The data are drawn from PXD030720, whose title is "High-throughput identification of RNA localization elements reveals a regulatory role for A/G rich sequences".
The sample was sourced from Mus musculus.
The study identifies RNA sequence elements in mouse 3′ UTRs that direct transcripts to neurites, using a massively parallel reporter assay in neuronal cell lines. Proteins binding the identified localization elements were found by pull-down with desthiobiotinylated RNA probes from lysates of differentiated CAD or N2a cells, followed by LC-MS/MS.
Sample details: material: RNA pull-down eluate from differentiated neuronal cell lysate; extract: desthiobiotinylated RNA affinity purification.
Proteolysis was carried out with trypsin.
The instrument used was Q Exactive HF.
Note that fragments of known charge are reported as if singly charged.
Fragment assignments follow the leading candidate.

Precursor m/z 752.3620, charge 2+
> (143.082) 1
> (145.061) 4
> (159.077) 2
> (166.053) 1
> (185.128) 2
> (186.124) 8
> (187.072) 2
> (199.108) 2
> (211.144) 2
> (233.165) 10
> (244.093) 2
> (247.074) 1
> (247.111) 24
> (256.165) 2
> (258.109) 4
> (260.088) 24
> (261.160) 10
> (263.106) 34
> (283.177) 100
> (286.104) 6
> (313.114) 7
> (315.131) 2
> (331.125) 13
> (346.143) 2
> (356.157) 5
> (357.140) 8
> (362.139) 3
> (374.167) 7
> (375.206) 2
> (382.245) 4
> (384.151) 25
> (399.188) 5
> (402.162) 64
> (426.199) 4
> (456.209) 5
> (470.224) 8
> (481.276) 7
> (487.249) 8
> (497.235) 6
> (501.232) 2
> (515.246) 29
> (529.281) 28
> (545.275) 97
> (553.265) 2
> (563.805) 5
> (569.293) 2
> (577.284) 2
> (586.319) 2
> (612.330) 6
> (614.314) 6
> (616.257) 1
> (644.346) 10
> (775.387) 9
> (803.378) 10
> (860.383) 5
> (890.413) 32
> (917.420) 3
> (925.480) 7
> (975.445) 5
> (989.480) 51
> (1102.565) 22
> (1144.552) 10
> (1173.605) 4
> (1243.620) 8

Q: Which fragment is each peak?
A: 247.11 [y2 +PM]; 375.21 [y3 +K]; 545.28 [y5 +P(+15.99)G]; 644.35 [y6 +V]; 775.39 [y7 +M]; 890.41 [y8 +D]; 989.48 [y9 +V]; 1102.57 [y10 +I]; 1173.61 [y11 +A]; 145.06 [b2 +SG]; 260.09 [b3 +D]; 331.13 [b4 +A]; 402.16 [b5 +A]; 515.25 [b6 +I]; 614.31 [b7 +V]; 860.38 [b9 +DM]; 313.11 [b4-H2O]; 384.15 [b5-H2O]; 497.24 [b6-H2O]; 374.17 [a5]; 487.25 [a6]; 586.32 [a7]; 143.08 [int. AA]; 159.08 [int. DA-CO]; 185.13 [int. AI]; 186.12 [int. GK]; 187.07 [int. DA]; 244.09 [int. GDA]; 247.07 [int. DM]; 256.17 [int. AAI]; 258.11 [int. DAA]; 283.18 [int. GKP]; 315.13 [int. GDAA]; 346.14 [int. VDM]

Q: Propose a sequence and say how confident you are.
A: SGDAAIVDMVP(+15.99)GKPM
Match probability: 90%
Other contenders: SGDAAIVDMVPGKPM(+15.99), probability 5%

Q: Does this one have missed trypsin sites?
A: None were missed.